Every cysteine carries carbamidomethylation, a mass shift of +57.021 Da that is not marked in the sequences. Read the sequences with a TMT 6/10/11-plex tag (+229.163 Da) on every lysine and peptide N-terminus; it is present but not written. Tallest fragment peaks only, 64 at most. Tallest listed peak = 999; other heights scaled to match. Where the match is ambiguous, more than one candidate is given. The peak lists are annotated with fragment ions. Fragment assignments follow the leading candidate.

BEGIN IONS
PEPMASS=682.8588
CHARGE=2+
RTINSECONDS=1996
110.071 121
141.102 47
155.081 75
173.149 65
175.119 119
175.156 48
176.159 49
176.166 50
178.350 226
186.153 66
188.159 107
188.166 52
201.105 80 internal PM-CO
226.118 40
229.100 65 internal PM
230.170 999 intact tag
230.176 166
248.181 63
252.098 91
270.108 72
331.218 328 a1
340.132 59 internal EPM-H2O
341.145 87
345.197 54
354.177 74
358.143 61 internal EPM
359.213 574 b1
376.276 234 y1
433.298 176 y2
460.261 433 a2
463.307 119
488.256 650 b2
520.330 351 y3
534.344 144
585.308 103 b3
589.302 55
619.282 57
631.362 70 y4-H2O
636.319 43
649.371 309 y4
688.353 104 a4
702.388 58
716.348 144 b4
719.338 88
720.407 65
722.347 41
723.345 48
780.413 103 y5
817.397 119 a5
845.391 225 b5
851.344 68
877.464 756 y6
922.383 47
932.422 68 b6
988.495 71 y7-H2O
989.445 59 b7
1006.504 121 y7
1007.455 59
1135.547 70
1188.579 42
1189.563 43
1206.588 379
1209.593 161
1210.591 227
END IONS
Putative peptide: EEPMESGK - 99%
Mods: only the fixed ones
Error: -2.1 ppm
Bonds covered: 7 of 7
Source protein: Anoctamin-10 (ANO10, Q9NW15)
Organism: Homo sapiens
Observed mass: 1363.703 Da
Order not shown by the fragments: none

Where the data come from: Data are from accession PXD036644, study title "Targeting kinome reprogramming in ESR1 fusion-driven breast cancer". Organisms in this study: Homo sapiens and Mus musculus. Recorded for this sample: material: patient-derived xenograft tumor; clinical group: ER-positive breast cancer; fraction: 05. The sample was digested using trypsin. Fragment spectra were generated by HCD and measured on LTQ Orbitrap.